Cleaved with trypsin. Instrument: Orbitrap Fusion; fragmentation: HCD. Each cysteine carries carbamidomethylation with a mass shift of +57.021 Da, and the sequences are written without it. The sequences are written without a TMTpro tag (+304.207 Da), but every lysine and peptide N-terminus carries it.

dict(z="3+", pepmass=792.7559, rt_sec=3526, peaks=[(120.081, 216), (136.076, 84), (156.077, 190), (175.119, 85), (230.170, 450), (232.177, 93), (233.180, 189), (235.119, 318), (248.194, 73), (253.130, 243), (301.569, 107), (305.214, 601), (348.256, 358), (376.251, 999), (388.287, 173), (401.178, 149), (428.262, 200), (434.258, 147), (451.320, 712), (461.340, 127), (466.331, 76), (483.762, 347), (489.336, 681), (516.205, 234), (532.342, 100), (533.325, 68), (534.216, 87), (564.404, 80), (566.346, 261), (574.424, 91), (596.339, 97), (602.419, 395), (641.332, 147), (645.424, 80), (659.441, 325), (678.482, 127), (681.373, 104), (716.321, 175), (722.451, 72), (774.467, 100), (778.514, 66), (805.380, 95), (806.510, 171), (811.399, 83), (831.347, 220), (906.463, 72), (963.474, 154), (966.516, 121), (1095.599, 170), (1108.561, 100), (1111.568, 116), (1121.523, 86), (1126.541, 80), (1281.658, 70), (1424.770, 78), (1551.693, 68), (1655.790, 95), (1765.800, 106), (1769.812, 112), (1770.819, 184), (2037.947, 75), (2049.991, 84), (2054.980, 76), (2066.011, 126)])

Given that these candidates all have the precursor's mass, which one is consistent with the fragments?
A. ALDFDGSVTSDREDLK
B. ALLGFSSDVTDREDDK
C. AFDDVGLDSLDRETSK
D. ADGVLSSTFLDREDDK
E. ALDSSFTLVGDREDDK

B. b and y ions matched: 5 for A, 14 for B, 3 for C, 7 for D and 8 for E.

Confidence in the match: confident, 99%
Peak identities: 451.320 y1, 566.346 y2, 681.373 y3, 966.516 y5, 483.762 y5++, 1281.658 y8, 641.332 y8++, 376.251 b1, 489.336 b2, 602.419 b3, 659.441 b4, 806.510 b5, 1095.599 b8, 963.474 b15++, 348.256 a1, 461.340 a2, 574.424 a3, 778.514 a5, 401.178 int(DRE), 516.205 int(DRED), 120.081 imm(F), 305.214 whole tag